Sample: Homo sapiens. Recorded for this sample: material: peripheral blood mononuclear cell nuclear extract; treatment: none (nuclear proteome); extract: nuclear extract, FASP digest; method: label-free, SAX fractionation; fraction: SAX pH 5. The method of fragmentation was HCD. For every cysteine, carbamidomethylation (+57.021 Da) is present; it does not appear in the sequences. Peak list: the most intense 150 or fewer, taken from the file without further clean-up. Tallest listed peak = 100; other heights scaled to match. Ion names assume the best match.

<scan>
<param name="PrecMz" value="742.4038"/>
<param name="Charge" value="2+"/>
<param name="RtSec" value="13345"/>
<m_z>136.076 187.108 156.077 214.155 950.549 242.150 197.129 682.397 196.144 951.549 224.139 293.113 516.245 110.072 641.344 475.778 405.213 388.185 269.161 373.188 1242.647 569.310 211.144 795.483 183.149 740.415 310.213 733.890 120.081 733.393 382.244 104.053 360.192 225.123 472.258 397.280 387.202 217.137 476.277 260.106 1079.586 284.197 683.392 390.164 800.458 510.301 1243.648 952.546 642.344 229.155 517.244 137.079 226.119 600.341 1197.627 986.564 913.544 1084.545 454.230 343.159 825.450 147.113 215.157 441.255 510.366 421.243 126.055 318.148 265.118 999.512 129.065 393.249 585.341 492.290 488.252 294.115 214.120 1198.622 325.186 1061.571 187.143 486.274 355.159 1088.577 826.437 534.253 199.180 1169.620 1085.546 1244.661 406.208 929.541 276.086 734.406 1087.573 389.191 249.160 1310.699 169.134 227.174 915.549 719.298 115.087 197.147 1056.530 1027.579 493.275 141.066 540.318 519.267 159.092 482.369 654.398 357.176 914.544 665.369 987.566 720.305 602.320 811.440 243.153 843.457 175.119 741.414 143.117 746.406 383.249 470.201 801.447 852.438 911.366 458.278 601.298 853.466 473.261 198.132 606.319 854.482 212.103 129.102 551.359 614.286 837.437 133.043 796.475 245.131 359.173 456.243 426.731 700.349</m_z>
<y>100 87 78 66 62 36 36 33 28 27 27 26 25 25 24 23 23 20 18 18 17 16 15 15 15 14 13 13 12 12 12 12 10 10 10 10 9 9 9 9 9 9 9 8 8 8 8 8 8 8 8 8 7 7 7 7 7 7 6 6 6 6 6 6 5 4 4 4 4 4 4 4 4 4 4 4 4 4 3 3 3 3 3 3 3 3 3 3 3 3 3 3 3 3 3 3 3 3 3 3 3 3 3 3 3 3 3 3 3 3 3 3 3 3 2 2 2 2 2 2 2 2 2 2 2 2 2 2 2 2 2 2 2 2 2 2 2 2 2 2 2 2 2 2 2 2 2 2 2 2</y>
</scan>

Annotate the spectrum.
156.077 -> y1, 269.161 -> y2, 382.244 -> y3, 510.301 -> y4, 641.344 -> y5, 740.415 -> y6, 950.549 -> y8, 475.778 -> y8(2+), 1079.586 -> y9, 1242.647 -> y10, 242.150 -> b2, 405.213 -> b3, 534.253 -> b4, 843.457 -> b7, 492.290 -> y4-H2O, 493.275 -> y4-NH3, 1061.571 -> y9-H2O, 224.139 -> b2-H2O, 225.123 -> b2-NH3, 387.202 -> b3-H2O, 388.185 -> b3-NH3, 516.245 -> b4-H2O, 614.286 -> b5-NH3, 825.450 -> b7-H2O, 826.437 -> b7-NH3, 1084.545 -> b9-H2O, 1197.627 -> b10-H2O, 214.155 -> a2, 733.393 -> p-H2O(2+), 733.890 -> p-NH3(2+), 183.149 -> PL-CO internal, 199.180 -> LI-CO internal, 211.144 -> PL internal, 227.174 -> LI internal, 260.106 -> MQ internal, 265.118 -> YE-CO internal, 293.113 -> YE internal, 310.213 -> PLV internal, 359.173 -> VMQ internal, 373.188 -> MQL internal, 390.164 -> YEP internal, 441.255 -> PLVM internal, 472.258 -> LVMQ internal, 486.274 -> MQLI internal, 569.310 -> PLVMQ internal, 682.397 -> PLVMQL internal, 104.053 -> immonium M, 110.072 -> immonium H, 136.076 -> immonium Y, 137.079 -> immonium Y+i, 215.157 -> a2+i, 243.153 -> b2+i, 294.115 -> YE internal+i, 383.249 -> y3+i, 389.191 -> b3-NH3+i, 473.261 -> LVMQ internal+i, 476.277 -> y8(2+)+i, 517.244 -> b4-H2O+i, 642.344 -> y5+i, 741.414 -> y6+i, 951.549 -> y8+i, 952.546 -> y8+2i, 1085.546 -> b9-H2O+i, 1198.622 -> b10-H2O+i, 1243.648 -> y10+i, 1244.661 -> y10+2i

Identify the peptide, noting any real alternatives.
1. QLYEPLVMQLIH (confidence 99%)